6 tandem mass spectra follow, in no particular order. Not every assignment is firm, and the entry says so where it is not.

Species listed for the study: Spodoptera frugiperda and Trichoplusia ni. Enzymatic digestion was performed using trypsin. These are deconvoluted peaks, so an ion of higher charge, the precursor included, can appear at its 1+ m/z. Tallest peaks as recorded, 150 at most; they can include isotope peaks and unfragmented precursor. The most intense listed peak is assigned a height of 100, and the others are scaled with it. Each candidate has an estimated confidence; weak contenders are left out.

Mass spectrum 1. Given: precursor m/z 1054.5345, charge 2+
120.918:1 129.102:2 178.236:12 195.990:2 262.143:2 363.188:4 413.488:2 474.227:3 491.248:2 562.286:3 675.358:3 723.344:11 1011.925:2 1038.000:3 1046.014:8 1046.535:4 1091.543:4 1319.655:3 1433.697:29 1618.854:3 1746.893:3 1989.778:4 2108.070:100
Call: RSSGYTAPASLLNDIAQTDK (0.90)
Modifications: none
Elemental formula: C89H146N26O33
Bond coverage: 7 of 19
Stretches of unproven order: R1-A7, P8-L11, L12-D14, D19-K20
Explained peaks: y1-H2O = 129.102; y2 = 262.143; y3 = 363.188; y4-NH3 = 474.227; y4 = 491.248; y5 = 562.286; y6 = 675.358; b7 = 723.344; precursor-NH3 2+ = 1046.014; b11 = 1091.543; b14 = 1433.697; precursor = 2108.070

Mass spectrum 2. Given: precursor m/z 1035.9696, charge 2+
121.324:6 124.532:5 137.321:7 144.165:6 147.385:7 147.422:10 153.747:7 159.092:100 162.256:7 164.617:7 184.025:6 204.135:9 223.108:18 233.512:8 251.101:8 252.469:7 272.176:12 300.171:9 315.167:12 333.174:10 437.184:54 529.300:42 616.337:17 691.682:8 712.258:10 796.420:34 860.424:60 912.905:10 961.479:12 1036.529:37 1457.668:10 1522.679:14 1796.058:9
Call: SYWLSTNEETPM[Oxidation]SPVEGK (0.90)
Modifications: oxidation on M12
Elemental formula: C90H135N21O33S
Bond coverage: 8 of 17
Stretches of unproven order: S1-Y2, L4-E9, P11-M12, P14-V15, G17-K18
Explained peaks: W immonium = 159.092; y2 = 204.135; a2 = 223.108; b2 = 251.101; internal-WL-CO = 272.176; internal-WL = 300.171; y3-H2O = 315.167; y3 = 333.174; b3 = 437.184; y5 = 529.300; y6 = 616.337; y8-CH4SO = 796.420; y8 = 860.424; y9 = 961.479

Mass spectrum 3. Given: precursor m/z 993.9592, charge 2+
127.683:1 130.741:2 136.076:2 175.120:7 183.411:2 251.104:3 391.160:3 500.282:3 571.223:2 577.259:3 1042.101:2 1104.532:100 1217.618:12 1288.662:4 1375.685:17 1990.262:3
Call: YSMTESAIPETNYPLDR (0.90)
Modifications: none
Elemental formula: C86H131N21O31S
Bond coverage: 7 of 16
Stretches of unproven order: Y1-S2, M3-E5, P9-Y13, P14-D16
Explained peaks: Y immonium = 136.076; y1 = 175.120; b2 = 251.104; y4 = 500.282; y9 = 1104.532; y10 = 1217.618; y11 = 1288.662; y12 = 1375.685

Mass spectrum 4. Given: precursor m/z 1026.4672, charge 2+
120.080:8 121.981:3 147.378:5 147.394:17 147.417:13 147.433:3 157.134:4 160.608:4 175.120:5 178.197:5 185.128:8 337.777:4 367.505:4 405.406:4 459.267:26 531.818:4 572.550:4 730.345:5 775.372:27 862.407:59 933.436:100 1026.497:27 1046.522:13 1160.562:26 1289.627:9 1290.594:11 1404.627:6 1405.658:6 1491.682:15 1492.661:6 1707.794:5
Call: LAFDNSDENIASGGSDGNIR (0.99)
Modifications: none
Elemental formula: C83H130N26O35
Bond coverage: 11 of 19
Stretches of unproven order: L1-A2, F3-N5, G13-D16, G17-I19
Explained peaks: F immonium = 120.080; a2 = 157.134; y1 = 175.120; b2 = 185.128; y4 = 459.267; y8 = 775.372; y9 = 862.407; y10 = 933.436; y11 = 1046.522; y12 = 1160.562; y13 = 1289.627; y14 = 1404.627; y15 = 1491.682

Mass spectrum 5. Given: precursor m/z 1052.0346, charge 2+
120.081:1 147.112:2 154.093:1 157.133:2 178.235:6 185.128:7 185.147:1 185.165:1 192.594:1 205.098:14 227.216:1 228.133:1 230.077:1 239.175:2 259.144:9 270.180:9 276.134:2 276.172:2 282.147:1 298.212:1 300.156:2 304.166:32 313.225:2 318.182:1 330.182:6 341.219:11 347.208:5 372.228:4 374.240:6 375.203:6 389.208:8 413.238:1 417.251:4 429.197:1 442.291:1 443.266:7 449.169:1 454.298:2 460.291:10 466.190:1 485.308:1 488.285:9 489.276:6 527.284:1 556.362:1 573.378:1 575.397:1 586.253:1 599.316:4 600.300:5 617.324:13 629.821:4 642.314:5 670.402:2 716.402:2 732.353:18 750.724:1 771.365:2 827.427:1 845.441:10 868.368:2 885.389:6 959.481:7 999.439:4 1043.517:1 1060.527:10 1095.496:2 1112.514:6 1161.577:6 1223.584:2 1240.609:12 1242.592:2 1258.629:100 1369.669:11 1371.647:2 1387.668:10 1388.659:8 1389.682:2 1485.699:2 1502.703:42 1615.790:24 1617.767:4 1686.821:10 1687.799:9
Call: FGVLALDEPTTNLDQDNIK (0.99)
Modifications: none
Elemental formula: C92H147N23O33
Bond coverage: 16 of 18
Stretches of unproven order: F1-G2, N17-I18
Explained peaks: F immonium = 120.081; y1 = 147.112; internal-LA-CO = 157.133; internal-LA = 185.128; b2 = 205.098; internal-NL = 228.133; internal-DN = 230.077; internal-GVL = 270.180; a3 = 276.172; internal-LAL = 298.212; internal-ALD = 300.156; b3 = 304.166; internal-GVLA = 341.219; y3 = 374.240; internal-LALD = 413.238; b4 = 417.251; internal-ALDE = 429.197; a5 = 460.291; b5 = 488.285; y4 = 489.276; internal-PTTNL = 527.284; y5-H2O = 599.316; y5-NH3 = 600.300; y5 = 617.324; y11 2+ = 629.821; internal-PTTNLD = 642.314; b7 = 716.402; y6 = 732.353; b8-H2O = 827.427; b8 = 845.441; y8 = 959.481; precursor-NH3 2+ = 1043.517; y9 = 1060.527; y10 = 1161.577; b12-H2O = 1240.609; b12 = 1258.629; y12-H2O = 1369.669; y12 = 1387.668; y13 = 1502.703; y14 = 1615.790; y15 = 1686.821

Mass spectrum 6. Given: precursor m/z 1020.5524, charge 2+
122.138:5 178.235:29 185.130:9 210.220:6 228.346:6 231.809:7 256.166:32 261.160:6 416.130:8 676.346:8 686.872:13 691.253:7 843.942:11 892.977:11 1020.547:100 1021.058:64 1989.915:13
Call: LAAVPTDELLLLDEDTRR (0.60)
Explained peaks: b2 = 185.130; b3 = 256.166; y5 = 676.346; y11 2+ = 686.872; y15 2+ = 892.977